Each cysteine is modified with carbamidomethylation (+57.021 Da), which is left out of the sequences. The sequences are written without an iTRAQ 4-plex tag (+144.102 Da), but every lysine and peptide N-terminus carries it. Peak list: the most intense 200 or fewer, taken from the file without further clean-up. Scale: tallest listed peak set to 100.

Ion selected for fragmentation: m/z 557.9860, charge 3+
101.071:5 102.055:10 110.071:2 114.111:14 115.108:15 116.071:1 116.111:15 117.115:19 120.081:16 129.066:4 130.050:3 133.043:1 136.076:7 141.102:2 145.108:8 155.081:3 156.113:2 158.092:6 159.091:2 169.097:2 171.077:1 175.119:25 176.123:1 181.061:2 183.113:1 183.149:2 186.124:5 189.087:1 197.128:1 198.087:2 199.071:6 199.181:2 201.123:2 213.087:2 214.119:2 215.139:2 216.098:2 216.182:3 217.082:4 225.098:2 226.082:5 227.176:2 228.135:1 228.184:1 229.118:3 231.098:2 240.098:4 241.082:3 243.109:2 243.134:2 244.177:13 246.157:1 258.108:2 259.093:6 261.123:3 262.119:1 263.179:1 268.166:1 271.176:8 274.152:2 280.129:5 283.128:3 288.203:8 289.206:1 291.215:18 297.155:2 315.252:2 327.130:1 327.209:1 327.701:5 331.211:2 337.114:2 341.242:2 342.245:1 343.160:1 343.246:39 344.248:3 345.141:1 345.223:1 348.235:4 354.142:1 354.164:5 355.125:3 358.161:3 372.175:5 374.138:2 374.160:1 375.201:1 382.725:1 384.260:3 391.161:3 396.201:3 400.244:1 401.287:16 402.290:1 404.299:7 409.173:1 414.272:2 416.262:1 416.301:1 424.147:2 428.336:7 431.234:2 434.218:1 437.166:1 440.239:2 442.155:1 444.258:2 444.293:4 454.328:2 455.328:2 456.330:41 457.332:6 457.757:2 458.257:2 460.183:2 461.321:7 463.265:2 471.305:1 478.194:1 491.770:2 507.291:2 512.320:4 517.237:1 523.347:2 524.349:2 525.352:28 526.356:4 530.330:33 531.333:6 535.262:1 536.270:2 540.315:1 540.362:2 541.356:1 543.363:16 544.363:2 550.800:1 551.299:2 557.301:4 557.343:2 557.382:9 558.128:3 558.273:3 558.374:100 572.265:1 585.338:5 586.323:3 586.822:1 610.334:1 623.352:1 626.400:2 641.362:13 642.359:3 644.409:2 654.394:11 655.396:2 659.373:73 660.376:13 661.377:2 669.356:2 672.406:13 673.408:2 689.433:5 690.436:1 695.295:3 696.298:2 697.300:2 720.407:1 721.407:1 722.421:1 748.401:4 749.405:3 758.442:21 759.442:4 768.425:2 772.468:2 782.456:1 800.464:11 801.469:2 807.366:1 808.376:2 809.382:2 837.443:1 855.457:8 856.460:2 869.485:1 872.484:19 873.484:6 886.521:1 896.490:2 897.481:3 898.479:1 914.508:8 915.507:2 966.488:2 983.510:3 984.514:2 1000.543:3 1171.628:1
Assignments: {"175.12": "y1+", "288.20": "y2+", "401.29": "y3+", "530.33": "y4+", "659.37": "y5+", "758.44": "y6+", "872.48": "y7+", "1000.54": "y8+", "244.18": "b1+", "343.25": "b2+", "456.33": "b3+", "543.36": "b4+", "672.41": "b5+", "800.46": "b6+", "914.51": "b7+", "158.09": "y1-NH3+", "271.18": "y2-NH3+", "384.26": "y3-NH3+", "512.32": "y4-H2O+", "641.36": "y5-H2O+", "855.46": "y7-NH3+", "983.51": "y8-NH3+", "491.77": "y8-H2O++", "525.35": "b4-H2O+", "654.39": "b5-H2O+", "782.46": "b6-H2O+", "896.49": "b7-H2O+", "897.48": "b7-NH3+", "216.18": "a1+", "315.25": "a2+", "428.34": "a3+", "644.41": "a5+", "772.47": "a6+", "183.11": "internal IS-H2O", "186.12": "internal NV-CO", "189.09": "internal SE-CO", "199.07": "internal SE-H2O", "199.18": "internal LL-CO", "201.12": "internal IS", "214.12": "internal NV", "215.14": "internal EL-CO", "217.08": "internal SE", "227.18": "internal LL", "229.12": "internal VE", "231.10": "internal EE-CO", "240.10": "internal EQ-H2O", "241.08": "internal EE-H2O", "243.11": "internal QN", "243.13": "internal EL", "258.11": "internal EQ", "259.09": "internal EE", "327.13": "internal SEQ-H2O", "343.16": "internal NVE", "345.14": "internal SEQ", "354.16": "internal EEL-H2O", "358.16": "internal VEE", "372.18": "internal EEL", "101.07": "imm. Q", "102.06": "imm. E", "145.11": "intact tag", "114.11": "reporter ion", "115.11": "reporter ion", "116.11": "reporter ion", "117.12": "reporter ion", "176.12": "y1+ M+1", "289.21": "y2+ M+1", "344.25": "b2+ M+1", "402.29": "y3+ M+1", "457.33": "b3+ M+1", "526.36": "b4-H2O+ M+1", "531.33": "y4+ M+1", "544.36": "b4+ M+1", "655.40": "b5-H2O+ M+1", "660.38": "y5+ M+1", "661.38": "y5+ M+2", "673.41": "b5+ M+1", "759.44": "y6+ M+1", "801.47": "b6+ M+1", "856.46": "y7-NH3+ M+1", "873.48": "y7+ M+1", "898.48": "b7-NH3+ M+1", "915.51": "b7+ M+1", "984.51": "y8-NH3+ M+1"}
ID: VVISEQNVEELLR (prob. 0.99)
PTMs: only the fixed ones | Error: +2.2 ppm | Protein match: Calicin (Ccin, Q8CDE2) | Protein positions: 94-106 | Observed mass: 1670.936 Da

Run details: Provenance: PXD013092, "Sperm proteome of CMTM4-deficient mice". Sample species: Mus musculus. For digestion, trypsin was used. Run on Q Exactive.